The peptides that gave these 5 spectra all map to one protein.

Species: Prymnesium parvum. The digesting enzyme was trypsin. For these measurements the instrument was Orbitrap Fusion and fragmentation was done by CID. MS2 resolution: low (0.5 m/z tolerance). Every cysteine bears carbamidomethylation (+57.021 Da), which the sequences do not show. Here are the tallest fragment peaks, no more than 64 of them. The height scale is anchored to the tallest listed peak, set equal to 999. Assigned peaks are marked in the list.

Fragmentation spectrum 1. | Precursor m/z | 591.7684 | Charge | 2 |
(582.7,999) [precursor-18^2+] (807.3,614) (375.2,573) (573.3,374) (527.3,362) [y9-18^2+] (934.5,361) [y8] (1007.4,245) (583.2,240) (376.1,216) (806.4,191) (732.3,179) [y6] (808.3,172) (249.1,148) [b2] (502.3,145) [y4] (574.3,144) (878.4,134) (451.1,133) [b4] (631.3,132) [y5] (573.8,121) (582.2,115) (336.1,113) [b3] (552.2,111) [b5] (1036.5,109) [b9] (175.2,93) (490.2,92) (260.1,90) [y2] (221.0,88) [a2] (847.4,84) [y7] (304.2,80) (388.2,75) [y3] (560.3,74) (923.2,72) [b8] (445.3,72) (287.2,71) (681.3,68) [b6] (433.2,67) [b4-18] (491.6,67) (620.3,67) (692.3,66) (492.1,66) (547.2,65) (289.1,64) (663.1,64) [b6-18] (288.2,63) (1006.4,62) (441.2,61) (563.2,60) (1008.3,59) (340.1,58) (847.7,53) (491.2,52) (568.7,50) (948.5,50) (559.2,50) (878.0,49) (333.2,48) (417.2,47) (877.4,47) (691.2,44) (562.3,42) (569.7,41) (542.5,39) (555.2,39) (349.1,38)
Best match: [Gln->pyro-Glu]-QHSDTENQIK, probability 99%

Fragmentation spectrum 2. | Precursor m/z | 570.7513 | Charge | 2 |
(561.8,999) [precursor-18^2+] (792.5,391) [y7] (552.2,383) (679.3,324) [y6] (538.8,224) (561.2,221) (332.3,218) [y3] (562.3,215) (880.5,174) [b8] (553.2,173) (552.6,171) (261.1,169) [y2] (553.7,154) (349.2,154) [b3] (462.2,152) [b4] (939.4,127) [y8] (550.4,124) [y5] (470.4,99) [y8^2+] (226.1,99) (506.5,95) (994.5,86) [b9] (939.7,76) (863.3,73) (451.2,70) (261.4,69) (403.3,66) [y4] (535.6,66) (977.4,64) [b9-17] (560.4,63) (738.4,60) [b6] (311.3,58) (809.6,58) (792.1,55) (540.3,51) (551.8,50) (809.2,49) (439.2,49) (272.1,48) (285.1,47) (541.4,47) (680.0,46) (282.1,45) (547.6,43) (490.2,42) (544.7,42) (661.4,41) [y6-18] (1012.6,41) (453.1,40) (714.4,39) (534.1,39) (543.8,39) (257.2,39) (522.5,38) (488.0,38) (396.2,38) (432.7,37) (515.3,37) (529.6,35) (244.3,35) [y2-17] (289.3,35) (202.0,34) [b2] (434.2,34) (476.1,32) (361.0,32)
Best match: NSM[Oxidation]IEM[Oxidation]AANK, probability 99%

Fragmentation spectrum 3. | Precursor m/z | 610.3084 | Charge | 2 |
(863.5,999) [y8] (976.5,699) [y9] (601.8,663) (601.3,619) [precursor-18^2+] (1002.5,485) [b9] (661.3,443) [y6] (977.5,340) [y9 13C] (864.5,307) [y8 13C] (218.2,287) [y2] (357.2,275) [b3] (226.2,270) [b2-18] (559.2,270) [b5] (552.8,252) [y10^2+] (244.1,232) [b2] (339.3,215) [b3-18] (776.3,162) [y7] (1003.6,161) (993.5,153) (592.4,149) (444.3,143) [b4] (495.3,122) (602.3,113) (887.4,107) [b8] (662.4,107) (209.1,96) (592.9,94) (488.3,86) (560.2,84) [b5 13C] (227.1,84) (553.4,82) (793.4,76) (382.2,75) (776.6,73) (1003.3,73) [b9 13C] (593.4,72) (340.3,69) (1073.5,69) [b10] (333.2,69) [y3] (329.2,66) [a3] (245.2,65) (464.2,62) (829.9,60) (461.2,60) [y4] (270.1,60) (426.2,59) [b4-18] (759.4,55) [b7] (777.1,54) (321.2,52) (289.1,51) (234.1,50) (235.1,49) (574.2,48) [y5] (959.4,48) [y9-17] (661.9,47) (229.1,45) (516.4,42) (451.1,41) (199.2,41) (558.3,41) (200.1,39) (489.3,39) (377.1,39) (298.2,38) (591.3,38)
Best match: DKLSDSLQDAK, probability 99%

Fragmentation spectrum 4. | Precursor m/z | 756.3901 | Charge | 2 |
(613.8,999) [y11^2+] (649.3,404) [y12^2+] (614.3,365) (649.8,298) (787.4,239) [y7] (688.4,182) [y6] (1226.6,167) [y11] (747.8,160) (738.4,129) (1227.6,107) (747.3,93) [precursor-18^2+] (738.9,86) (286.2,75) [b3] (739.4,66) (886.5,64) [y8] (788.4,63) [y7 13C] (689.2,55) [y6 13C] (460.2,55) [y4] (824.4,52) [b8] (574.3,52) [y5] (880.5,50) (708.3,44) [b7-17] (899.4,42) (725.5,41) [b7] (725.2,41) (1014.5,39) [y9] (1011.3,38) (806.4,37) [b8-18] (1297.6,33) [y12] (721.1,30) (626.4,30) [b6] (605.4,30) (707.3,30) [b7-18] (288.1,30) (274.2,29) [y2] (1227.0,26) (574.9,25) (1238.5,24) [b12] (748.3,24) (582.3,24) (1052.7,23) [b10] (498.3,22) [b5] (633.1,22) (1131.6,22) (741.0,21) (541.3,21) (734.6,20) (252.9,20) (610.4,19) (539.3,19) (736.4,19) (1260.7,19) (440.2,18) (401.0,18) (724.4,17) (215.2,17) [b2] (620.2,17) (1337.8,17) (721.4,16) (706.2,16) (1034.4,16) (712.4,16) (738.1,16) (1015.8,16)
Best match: TLAPDQVVNNGEVR, probability 99%

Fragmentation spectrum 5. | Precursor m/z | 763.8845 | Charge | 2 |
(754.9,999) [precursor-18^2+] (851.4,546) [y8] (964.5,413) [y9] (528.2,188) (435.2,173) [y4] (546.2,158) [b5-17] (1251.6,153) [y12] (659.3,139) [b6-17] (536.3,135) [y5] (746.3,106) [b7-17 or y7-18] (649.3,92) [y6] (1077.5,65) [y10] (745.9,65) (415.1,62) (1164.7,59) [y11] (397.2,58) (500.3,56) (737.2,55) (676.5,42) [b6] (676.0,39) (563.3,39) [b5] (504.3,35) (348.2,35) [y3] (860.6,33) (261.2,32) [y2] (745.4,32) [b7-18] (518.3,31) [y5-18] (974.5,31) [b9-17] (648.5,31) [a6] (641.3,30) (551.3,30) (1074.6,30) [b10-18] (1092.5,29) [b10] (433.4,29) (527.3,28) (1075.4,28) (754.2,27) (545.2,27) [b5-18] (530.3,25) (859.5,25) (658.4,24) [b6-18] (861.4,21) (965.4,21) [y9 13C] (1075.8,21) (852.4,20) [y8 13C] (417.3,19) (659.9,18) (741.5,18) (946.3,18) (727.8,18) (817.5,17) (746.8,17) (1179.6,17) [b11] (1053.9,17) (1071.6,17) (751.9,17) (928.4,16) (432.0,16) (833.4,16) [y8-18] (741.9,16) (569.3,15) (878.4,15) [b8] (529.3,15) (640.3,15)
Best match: QFSSLLSDLTSSNK, probability 99%

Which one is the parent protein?
BRK domain-containing protein (AB1Y20_013409, A0AB34IFQ7).